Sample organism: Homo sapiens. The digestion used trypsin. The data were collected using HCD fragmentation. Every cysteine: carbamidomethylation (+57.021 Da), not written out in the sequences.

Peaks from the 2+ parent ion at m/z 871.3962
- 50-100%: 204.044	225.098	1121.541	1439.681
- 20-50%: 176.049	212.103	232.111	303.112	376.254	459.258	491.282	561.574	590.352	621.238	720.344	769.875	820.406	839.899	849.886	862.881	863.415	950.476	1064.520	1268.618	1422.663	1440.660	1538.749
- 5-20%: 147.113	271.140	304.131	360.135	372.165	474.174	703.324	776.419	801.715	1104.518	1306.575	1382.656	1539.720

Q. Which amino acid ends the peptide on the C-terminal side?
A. K = lysine.

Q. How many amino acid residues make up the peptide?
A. Residue count: 16.

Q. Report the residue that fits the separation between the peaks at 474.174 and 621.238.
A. The observed gap, 147.064, agrees with the residue mass of phenylalanine (F), 147.068.

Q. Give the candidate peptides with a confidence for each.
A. (carb)-CVGNFGNSSGEVDTKK - near certain

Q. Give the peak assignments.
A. 147.11 is y1 +K, 376.25 is y3 +TK, 491.28 is y4 +D, 590.35 is y5 +V, 776.42 is y7 +GE, 950.48 is y9 +SS, 1064.52 is y10 +N, 1121.54 is y11 +G, 1268.62 is y12 +F, 1382.66 is y13 +N, 1439.68 is y14 +G, 720.34 is y14++, 1538.75 is y15 +V, 769.88 is y15++, 204.04 is b1 +(carb)-C, 303.11 is b2 +V, 360.14 is b3 +G, 474.17 is b4 +N, 621.24 is b5 +F, 1104.52 is y11-NH3, 1422.66 is y14-NH3, 176.05 is a1, 862.88 is p-NH3++, 271.14 is internal VGN

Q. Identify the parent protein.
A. CWF19-like protein 1 (CWF19L1, Q69YN2), residues 160 to 175.

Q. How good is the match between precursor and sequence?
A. Error +2.4 ppm vs. calculated m/z 871.3941.

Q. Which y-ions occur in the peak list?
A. y1, y3, y4, y5, y7, y9, y10, y11, y12, y13, y14 and y15.